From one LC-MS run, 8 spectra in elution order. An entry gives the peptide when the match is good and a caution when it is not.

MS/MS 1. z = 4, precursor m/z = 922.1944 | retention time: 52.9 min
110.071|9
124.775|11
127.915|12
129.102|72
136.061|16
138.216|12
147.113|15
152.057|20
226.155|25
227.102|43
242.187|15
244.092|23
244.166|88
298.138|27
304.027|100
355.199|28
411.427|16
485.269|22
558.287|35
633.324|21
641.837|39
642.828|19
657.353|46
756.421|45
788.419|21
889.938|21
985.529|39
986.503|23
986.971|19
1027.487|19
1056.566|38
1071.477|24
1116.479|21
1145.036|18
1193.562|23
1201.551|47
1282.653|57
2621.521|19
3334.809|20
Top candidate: IKQDSPQTEATSPKESQDSTQDPEATQVVNAEPK as its M+2 isotope (confidence 90%)
Formula: C152H247N43O63
Peak labels: y1-H2O at 129.102, y1 at 147.113, y2-H2O at 226.155, PE internal at 227.102, b2 at 242.187, QD internal at 244.092, y2 at 244.166, PEA internal at 298.138, y3-H2O at 355.199, b4 at 485.269, y5 at 558.287, y12-NH3 2+ at 633.324, y12 2+ at 641.837, y6 at 657.353, y7 at 756.421, y9 at 985.529, b9 at 1027.487, y10 at 1056.566, b20-NH3 2+ at 1071.477, b22 2+ at 1201.551, y12 at 1282.653

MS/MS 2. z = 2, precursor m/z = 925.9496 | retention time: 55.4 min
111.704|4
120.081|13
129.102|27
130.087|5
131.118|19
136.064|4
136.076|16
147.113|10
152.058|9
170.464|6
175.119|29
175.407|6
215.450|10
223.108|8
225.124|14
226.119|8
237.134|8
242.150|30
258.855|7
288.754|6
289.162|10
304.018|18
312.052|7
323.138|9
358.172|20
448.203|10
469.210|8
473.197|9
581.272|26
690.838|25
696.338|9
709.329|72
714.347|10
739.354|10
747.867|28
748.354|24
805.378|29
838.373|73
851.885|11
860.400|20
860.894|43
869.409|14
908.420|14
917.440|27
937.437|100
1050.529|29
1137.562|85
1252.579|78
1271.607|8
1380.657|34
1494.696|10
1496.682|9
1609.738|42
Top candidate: IQN[Deamidated]NKDSIVEGAYNER (confidence 50%); IQNN[Deamidated]KDSIVEGAYNER (confidence 45%)
The peaks do not settle the modification site.
Peak labels for the first candidate: imm Y at 136.076, y1 at 175.119, b2-NH3 at 225.124, b2 at 242.150, N[Deamidated]NK internal at 358.172, N[Deamidated]NKD internal at 473.197, y4 at 581.272, y12 2+ at 690.838, b6-H2O at 696.338, y6 at 709.329, b6 at 714.347, y13-NH3 2+ at 739.354, y13 2+ at 747.867, y14 2+ at 805.378, y7 at 838.373, y15-H2O 2+ at 860.400, y15-NH3 2+ at 860.894, y15 2+ at 869.409, prec-NH3 2+ at 917.440, y8 at 937.437, y9 at 1050.529, y10 at 1137.562, y11 at 1252.579, y12 at 1380.657, y13 at 1494.696, y14 at 1609.738

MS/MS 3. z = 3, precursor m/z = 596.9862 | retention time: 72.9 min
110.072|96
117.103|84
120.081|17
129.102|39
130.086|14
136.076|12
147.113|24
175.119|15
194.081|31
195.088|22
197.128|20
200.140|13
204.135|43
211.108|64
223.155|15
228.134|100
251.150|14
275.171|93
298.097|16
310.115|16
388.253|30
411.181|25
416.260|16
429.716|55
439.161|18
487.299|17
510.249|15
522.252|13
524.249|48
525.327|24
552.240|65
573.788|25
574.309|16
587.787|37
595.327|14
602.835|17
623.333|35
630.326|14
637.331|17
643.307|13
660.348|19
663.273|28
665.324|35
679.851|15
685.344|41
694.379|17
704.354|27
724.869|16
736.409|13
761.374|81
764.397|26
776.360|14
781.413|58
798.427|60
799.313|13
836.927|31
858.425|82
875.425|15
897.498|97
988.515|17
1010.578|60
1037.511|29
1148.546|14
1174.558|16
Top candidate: VQLEN[Deamidated]GHIVLC[Carbamidomethyl]HIAGK (confidence 98%)
Formula: C78H129N23O23S
Peak labels: imm H at 110.072, y1-H2O at 129.102, y1-NH3 at 130.086, y1 at 147.113, GH internal at 195.088, a2 at 200.140, y2 at 204.135, b2-NH3 at 211.108, HI-CO internal at 223.155, b2 at 228.134, HI internal at 251.150, y3 at 275.171, C[Carbamidomethyl]H internal at 298.097, N[Deamidated]GH internal at 310.115, y4 at 388.253, LC[Carbamidomethyl]H internal at 411.181, EN[Deamidated]GH internal at 439.161, VLC[Carbamidomethyl]H internal at 510.249, y11 2+ at 602.835, y12 2+ at 660.348, y6 at 685.344, y13 2+ at 724.869, y14 2+ at 781.413, y7 at 798.427, y15-NH3 2+ at 836.927, b8-NH3 at 875.425, y8 at 897.498, y9 at 1010.578

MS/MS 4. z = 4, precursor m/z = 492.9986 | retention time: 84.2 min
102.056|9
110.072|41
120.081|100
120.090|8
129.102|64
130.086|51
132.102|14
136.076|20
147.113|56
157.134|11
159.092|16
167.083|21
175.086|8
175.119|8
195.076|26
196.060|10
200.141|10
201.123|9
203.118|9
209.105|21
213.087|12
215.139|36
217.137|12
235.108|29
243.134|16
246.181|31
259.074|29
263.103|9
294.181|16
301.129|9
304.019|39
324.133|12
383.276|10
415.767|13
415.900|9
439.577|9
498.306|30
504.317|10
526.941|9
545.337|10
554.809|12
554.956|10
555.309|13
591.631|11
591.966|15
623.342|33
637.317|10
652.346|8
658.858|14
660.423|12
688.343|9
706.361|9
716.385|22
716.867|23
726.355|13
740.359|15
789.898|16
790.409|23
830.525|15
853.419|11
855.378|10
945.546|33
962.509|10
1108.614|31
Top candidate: IEM[Oxidation]FDAHYDAVRPIFK as its M+1 isotope (confidence 99%)
Formula: C91H134N22O25S
Peak labels: imm E at 102.056, imm H at 110.072, imm F at 120.081, y1-H2O at 129.102, y1-NH3 at 130.086, imm Y at 136.076, y1 at 147.113, AH internal at 209.105, a2 at 215.139, FD-CO internal at 235.108, b2 at 243.134, FD internal at 263.103, y2 at 294.181, HY internal at 301.129, DAH internal at 324.133, y7 2+ at 415.767, y10 3+ at 415.900, y11 3+ at 439.577, y4 at 504.317, y13 3+ at 526.941, y9 2+ at 554.809, y9 2+ isotope at 555.309, y10 2+ at 623.342, y11 2+ at 658.858, y5 at 660.423, y13 2+ at 789.898, y7 at 830.525, y8 at 945.546, y9 at 1108.614

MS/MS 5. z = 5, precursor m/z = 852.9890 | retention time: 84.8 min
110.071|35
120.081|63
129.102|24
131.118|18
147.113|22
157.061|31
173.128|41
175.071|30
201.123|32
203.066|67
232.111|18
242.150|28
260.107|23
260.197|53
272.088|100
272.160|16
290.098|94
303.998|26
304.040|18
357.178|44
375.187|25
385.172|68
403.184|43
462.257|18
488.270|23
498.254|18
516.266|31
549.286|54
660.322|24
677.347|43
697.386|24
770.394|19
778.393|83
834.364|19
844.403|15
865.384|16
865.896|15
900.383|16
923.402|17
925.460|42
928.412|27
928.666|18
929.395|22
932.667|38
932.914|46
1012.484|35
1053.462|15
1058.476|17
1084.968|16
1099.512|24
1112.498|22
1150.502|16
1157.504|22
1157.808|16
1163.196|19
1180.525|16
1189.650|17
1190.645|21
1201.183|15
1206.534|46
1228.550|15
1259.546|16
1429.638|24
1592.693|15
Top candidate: SDSLLQEGEQNNFTHSLHINEHHYSNESSFTQSSDLK as its M+1 isotope (confidence 85%); other (confidence 15%)
Formula: C180H267N53O68
Peak labels: imm H at 110.071, imm F at 120.081, y1-H2O at 129.102, y1 at 147.113, SL-CO internal at 173.128, a2 at 175.071, SL internal at 201.123, b2 at 203.066, LQ internal at 242.150, y2 at 260.197, b3-H2O at 272.088, b3 at 290.098, INE internal at 357.178, a4 at 375.187, b4-H2O at 385.172, b4 at 403.184, y4 at 462.257, a5 at 488.270, b5-H2O at 498.254, b5 at 516.266, y5 at 549.286, y6-NH3 at 660.322, y6 at 677.347, y7 at 778.393, b22 3+ at 844.403, y15 2+ at 865.384, y8 at 925.460, y9 at 1012.484, y27 3+ at 1058.476, y10 at 1099.512, b29 3+ at 1112.498, y30 3+ at 1163.196, y20 2+ at 1180.525, y11 at 1228.550, y13 at 1429.638, y14 at 1592.693

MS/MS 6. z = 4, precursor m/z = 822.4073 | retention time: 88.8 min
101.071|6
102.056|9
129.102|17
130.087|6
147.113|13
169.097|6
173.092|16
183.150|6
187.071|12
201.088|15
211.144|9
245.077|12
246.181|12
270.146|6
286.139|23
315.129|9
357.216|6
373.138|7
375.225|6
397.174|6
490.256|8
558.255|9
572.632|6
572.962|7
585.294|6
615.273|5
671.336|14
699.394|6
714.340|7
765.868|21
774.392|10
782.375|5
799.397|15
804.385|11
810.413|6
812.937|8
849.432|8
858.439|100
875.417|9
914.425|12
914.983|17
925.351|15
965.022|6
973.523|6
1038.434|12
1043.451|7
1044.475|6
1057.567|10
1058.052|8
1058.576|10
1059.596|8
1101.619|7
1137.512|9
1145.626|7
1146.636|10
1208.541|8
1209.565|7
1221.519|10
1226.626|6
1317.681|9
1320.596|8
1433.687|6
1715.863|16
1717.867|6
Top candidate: AENKDLQDEQGEVIPATESEKQELLDEVK as its M+2 isotope (confidence 98%)
Formula: C138H226N36O56
Peak labels: imm Q at 101.071, imm E at 102.056, y1-H2O at 129.102, y1-NH3 at 130.087, y1 at 147.113, PA internal at 169.097, a2 at 173.092, IP-CO internal at 183.150, GE internal at 187.071, b2 at 201.088, IP internal at 211.144, DE internal at 245.077, y2 at 246.181, PAT internal at 270.146, GEV internal at 286.139, b3 at 315.129, y3-H2O at 357.216, QDE internal at 373.138, y3 at 375.225, y4 at 490.256, b5 at 558.255, y15 3+ at 572.632, y15 3+ isotope at 572.962, b6 at 671.336, y6-NH3 at 699.394, y13 2+ at 774.392, b7-NH3 at 782.375, b7 at 799.397, y15-H2O 2+ at 849.432, y15 2+ at 858.439, b8 at 914.425, y16 2+ at 914.983, y8 at 973.523, b9 at 1043.451, y9 at 1101.619, y11 at 1317.681, y15 at 1715.863

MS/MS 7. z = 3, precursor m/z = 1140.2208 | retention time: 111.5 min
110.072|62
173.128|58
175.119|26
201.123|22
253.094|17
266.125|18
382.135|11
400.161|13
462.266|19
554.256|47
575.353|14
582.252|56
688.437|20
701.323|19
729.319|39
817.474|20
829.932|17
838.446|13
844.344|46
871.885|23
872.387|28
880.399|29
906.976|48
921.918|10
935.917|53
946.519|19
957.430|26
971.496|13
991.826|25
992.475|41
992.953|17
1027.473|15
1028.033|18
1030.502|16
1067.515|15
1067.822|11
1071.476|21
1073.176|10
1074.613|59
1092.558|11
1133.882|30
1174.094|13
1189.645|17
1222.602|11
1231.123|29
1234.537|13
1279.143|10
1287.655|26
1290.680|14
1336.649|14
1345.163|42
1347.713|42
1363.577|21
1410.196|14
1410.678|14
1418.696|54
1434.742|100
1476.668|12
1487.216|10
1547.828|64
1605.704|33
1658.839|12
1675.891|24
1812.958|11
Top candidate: SIEDHFDINYELEHQISGTDKEELLSSIR as its M+1 isotope (confidence 99%)
Formula: C148H229N39O54
Peak labels: imm H at 110.072, a2 at 173.128, y1 at 175.119, b2 at 201.123, DH internal at 253.094, HQ internal at 266.125, EDH internal at 382.135, DHF internal at 400.161, y4 at 462.266, a5 at 554.256, y5 at 575.353, b5 at 582.252, y6 at 688.437, a6 at 701.323, b6 at 729.319, y7 at 817.474, y15-NH3 2+ at 829.932, y15 2+ at 838.446, b7 at 844.344, b14 2+ at 871.885, b14 2+ isotope at 872.387, y16 2+ at 906.976, b15 2+ at 935.917, y8 at 946.519, b8 at 957.430, y17 2+ at 971.496, y18 2+ at 1028.033, b9 at 1071.476, y27 3+ at 1073.176, y9 at 1074.613, y19 2+ at 1092.558, prec-H2O 3+ at 1133.882, y20 2+ at 1174.094, y10 at 1189.645, y21-NH3 2+ at 1222.602, y21 2+ at 1231.123, b10 at 1234.537, y22-NH3 2+ at 1279.143, y22 2+ at 1287.655, y11 at 1290.680, y23-NH3 2+ at 1336.649, y23 2+ at 1345.163, y12 at 1347.713, b11 at 1363.577, y24-NH3 2+ at 1410.196, y24 2+ at 1418.696, y13 at 1434.742, b12 at 1476.668, y25 2+ at 1487.216, y14 at 1547.828, b13 at 1605.704, y15-NH3 at 1658.839, y15 at 1675.891, y16 at 1812.958

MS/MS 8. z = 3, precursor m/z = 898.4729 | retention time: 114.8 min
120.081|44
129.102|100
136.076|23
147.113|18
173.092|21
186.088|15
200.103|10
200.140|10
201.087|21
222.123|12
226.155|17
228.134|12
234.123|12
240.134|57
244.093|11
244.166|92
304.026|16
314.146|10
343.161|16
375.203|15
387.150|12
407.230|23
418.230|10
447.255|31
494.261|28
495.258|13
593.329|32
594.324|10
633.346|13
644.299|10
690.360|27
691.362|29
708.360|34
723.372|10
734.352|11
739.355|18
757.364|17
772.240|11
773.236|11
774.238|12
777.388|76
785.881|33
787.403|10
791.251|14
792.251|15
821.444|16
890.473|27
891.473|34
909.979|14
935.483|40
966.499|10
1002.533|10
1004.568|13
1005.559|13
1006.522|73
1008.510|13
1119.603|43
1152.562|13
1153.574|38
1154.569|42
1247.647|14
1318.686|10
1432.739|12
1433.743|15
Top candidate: EKGEEALKNFLNAQLANIDVSYPK as its M+2 isotope (confidence 55%); EKGEEALKN[Deamidated]FLNAQLANIDVSYPK as its M+1 isotope (confidence 35%); EKGEEALKNFLN[Deamidated]AQLANIDVSYPK as its M+1 isotope (confidence 10%)
The 1 Da shift has two readings: isotope or deamidation.
Peak labels for the first candidate: imm F at 120.081, y1-H2O at 129.102, imm Y at 136.076, y1 at 147.113, EA-CO internal at 173.092, NA internal at 186.088, AQ internal at 200.103, LN-CO internal at 200.140, EA internal at 201.087, y2-H2O at 226.155, LN internal at 228.134, b2-H2O at 240.134, y2 at 244.166, NAQ internal at 314.146, NID internal at 343.161, NFL internal at 375.203, GEEA internal at 387.150, y3 at 407.230, y4 at 494.261, y9-NH3 2+ at 495.258, y5 at 593.329, b6 at 644.299, y6 at 708.360, b7-H2O at 739.355, b7 at 757.364, y7 at 821.444, y8 at 935.483, y9 at 1006.522, y10 at 1119.603, y11 at 1247.647, y12 at 1318.686, y13 at 1432.739, y13 isotope at 1433.743

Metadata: The sample under study is from Helicobacter cinaedi CCUG 18818 = ATCC BAA-847. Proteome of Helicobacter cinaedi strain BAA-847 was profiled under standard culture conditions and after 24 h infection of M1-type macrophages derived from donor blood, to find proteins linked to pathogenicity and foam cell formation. Recorded for this sample: strain: ATCC BAA-847. Proteolysis was carried out with trypsin. Spectrometer: Q Exactive HF.